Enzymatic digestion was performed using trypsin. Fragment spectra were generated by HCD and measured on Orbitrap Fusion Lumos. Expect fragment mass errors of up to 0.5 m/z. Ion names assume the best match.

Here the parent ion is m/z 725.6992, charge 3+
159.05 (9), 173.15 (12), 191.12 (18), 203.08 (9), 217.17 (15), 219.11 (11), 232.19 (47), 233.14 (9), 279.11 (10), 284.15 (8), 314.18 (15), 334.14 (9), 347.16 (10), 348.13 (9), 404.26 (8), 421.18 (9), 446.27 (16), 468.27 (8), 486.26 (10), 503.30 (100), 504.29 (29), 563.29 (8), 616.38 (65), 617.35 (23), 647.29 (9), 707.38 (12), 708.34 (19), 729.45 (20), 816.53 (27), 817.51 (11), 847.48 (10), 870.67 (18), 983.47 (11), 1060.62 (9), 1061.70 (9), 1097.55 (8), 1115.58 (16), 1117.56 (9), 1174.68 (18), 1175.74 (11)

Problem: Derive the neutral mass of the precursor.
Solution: Neutral mass = 3 × (m/z − 1.00728) = 2174.076 Da.

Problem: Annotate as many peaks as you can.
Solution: [(232.19, "y_2"), (347.16, "y_3"), (446.27, "y_4"), (503.30, "y_5"), (616.38, "y_6"), (729.45, "y_7"), (816.53, "y_8"), (1060.62, "y_10"), (1117.56, "y_11"), (1174.68, "y_12"), (219.11, "b_2"), (334.14, "b_3"), (421.18, "b_4"), (647.29, "b_6"), (1115.58, "b_12"), (486.26, "y_5-NH3"), (983.47, "b_10-H2O"), (1097.55, "b_12-H2O"), (191.12, "a_2"), (504.29, "y_5 M+1"), (617.35, "y_6 M+1"), (817.51, "y_8 M+1"), (1175.74, "y_12 M+1")]

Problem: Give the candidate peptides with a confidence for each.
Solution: AFDSPEGPSIGGPFSLIGVDGR
Certainty: near certain

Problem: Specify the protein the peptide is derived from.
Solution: Electon transport protein SCO1/SCO2, putative (Tb09.160.1140, Q38FS2), residues 105 to 126.